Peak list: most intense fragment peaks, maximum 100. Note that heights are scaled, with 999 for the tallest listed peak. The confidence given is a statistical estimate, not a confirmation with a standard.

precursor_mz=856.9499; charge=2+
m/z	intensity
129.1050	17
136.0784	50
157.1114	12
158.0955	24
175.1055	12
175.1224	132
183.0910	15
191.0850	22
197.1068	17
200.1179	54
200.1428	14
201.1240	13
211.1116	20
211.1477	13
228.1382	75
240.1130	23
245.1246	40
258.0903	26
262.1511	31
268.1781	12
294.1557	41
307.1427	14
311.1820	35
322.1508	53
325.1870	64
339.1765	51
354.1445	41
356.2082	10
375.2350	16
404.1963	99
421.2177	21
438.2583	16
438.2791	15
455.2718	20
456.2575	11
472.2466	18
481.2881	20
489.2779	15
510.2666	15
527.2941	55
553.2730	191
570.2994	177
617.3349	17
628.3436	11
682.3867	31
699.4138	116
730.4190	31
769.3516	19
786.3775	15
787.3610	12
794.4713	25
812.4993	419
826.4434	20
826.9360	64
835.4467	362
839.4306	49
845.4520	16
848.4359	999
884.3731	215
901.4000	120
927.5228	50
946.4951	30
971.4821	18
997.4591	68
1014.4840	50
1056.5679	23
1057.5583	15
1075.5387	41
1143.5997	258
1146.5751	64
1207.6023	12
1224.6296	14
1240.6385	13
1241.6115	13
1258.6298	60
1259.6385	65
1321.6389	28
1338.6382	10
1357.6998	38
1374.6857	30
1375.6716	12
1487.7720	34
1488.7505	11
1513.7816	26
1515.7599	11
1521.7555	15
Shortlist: {"(+43.01)-RGVVDSEDLPLNISR": "about even", "(+43.01)-RGVVDSEDIPLNLSR": "about even"}
Observed mass: 1711.885 Da
Fragment assignments (first sequence):
- 201.1240: int. IS
- 245.1246: y2-NH3
- 262.1511: y2
- 325.1870: int. PLN
- 339.1765: b3-NH3
- 356.2082: b3
- 375.2350: y3
- 455.2718: b4
- 472.2466: y4-NH3
- 489.2779: y4
- 553.2730: b5-NH3
- 570.2994: b5
- 682.3867: y6-NH3
- 699.4138: y6
- 769.3516: b7-NH3
- 786.3775: b7
- 812.4993: y7
- 848.4359: prec-NH3^2+
- 884.3731: b8-NH3
- 901.4000: b8
- 927.5228: y8
- 997.4591: b9-NH3
- 1014.4840: b9
- 1056.5679: y9
- 1143.5997: y10
- 1207.6023: b11-NH3
- 1224.6296: b11
- 1241.6115: y11-NH3
- 1258.6298: y11
- 1259.6385: y11 13C
- 1321.6389: b12-NH3
- 1357.6998: y12
- 1513.7816: y14
- 1521.7555: b14-NH3

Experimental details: The sample derives from Homo sapiens. Recorded for this sample: material: lung tissue; clinical group: lung squamous cell carcinoma tumor; method: label-free LC-MS/MS, Q Exactive, basic reversed-phase fractionation; fraction: bRPLC fraction 02. Precursor fragmentation: HCD.